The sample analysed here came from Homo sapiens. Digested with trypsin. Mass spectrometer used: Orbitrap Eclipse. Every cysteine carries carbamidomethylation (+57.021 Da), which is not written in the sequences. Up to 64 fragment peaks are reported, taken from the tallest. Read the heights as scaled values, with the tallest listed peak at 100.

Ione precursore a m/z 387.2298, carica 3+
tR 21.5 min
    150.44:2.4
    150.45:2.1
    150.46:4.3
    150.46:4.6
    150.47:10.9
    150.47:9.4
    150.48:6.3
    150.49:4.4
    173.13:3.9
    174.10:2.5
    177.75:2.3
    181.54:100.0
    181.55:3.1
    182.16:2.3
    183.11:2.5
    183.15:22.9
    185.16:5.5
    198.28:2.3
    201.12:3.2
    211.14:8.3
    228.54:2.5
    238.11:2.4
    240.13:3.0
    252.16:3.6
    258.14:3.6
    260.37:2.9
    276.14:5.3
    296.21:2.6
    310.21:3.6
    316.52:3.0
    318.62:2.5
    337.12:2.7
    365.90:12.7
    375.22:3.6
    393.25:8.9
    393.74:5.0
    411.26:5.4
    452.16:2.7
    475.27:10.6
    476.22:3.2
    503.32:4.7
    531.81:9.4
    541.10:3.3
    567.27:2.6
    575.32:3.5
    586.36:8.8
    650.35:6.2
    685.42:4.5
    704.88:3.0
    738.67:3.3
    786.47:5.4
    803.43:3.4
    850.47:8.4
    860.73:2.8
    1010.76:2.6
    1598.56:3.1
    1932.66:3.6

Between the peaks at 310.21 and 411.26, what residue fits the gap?
Delta = 101.05; match: threonine (T) (residue mass 101.05).

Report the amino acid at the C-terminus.
That is lysine (K).

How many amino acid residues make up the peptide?
A total of 10 residues.

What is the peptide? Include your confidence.
PLVTVM[Oxidation]KVEK 99%

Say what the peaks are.
183.15 a2, 211.14 b2, 252.16 y4++, 258.14 y2-H2O, 310.21 b3, 365.90 parent-CH4SO+++, 375.22 y3, 393.25 b4-H2O, 411.26 b4, 475.27 y8++, 503.32 y4, 531.81 y9++, 586.36 y5-CH4SO, 650.35 y5, 685.42 y6-CH4SO, 786.47 y7-CH4SO, 850.47 y7

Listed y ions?
y3, y4, y5, y7, y8 and y9.